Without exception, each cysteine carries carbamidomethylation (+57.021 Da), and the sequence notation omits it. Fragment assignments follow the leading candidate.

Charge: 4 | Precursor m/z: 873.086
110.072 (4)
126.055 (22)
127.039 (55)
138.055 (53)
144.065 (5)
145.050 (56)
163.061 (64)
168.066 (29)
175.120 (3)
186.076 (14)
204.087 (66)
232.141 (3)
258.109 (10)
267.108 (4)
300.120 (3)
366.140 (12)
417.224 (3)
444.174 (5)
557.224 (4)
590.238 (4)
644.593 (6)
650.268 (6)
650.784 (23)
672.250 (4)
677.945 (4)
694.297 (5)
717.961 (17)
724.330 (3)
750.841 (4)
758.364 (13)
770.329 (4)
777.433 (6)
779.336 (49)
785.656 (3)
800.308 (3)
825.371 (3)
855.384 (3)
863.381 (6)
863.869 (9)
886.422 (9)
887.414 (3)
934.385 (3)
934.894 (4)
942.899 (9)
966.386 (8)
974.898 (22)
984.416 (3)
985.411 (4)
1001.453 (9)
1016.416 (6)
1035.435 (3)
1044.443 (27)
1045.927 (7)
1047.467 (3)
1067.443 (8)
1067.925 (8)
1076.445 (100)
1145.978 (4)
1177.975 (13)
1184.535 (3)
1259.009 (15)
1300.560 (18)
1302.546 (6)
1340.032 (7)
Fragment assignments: imm H (110.072) | ox HexNAc fragment (138.055) | ox HexNAc fragment (144.065) | ox HexNAc-2H2O (168.066) | y(1) (175.120) | ox HexNAc-H2O (186.076) | ox HexNAc (204.087) | y(2) (232.141) | b(2) (267.108) | ox HexHexNAc (366.140) | y(4) (417.224) | b(5) (590.238) | Y0(3+) (650.268) | Y1(3+) (717.961) | y(6) (724.330) | Y2(3+) (785.656) | y(7) (825.371) | Y0(2+) (974.898) | y(8) (985.411) | Y1(2+) (1076.445) | Y2(2+) (1177.975) | Y3(2+) (1259.009) | Y4(2+) (1340.032)
Putative IDs: {"HEEGHM[Oxidation]LN[Glycan:HexNAc2Hex7]CTCFGQGR": 0.90}
Elemental formula: C135H213N29O72S3; From protein: Fibronectin (FN1, P02751); Protein positions: 535-550; Taxon: Homo sapiens; Observed mass: 3488.315 Da

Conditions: The sample comes from Homo sapiens. The digestion used trypsin. The data come from Q Exactive HF.